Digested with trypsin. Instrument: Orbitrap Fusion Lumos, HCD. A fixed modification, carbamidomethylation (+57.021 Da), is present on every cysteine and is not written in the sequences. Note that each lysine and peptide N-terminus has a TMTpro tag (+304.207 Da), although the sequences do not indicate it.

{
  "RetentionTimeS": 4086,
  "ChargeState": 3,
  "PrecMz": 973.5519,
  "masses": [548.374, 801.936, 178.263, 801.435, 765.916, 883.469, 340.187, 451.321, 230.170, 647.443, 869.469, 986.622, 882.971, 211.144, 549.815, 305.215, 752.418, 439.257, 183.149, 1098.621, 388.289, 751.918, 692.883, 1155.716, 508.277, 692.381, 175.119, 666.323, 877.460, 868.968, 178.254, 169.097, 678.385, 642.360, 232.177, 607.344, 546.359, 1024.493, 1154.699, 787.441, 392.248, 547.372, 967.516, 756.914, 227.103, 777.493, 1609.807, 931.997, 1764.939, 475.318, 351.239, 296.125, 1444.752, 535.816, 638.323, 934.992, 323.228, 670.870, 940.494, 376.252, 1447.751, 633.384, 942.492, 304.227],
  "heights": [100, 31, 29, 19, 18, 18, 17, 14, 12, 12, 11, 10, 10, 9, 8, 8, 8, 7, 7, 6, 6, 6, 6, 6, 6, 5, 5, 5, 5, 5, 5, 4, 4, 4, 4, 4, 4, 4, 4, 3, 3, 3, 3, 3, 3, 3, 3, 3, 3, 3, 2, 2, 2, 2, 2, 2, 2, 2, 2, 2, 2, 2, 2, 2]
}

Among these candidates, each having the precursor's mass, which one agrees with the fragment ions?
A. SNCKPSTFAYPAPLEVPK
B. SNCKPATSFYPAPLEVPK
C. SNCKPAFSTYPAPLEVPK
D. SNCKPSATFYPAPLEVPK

Option A: SNCKPSTFAYPAPLEVPK. Matching the b and y ions to the spectrum gives 14 for A, 12 for B, 12 for C and 12 for D.

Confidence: firm, 99%
Labelled peaks: 451.321 y1; 548.374 y2; 647.443 y3; 986.622 y6; 1154.699 y8; 392.248 b1; 666.323 b3; 1098.621 b4; 549.815 b4^2; 692.381 b7^2; 765.916 b8^2; 801.435 b9^2; 1764.939 b10; 882.971 b10^2; 756.914 b8-18^2; 638.323 a3; 169.097 PA internal; 183.149 PL-28 internal; 211.144 PL internal; 340.187 PLE internal; 439.257 PLEV internal; 508.277 PAPLE internal; 607.344 PAPLEV internal; 305.215 tag ion; 692.883 b7^2 M+1; 801.936 b9^2 M+1; 883.469 b10^2 M+1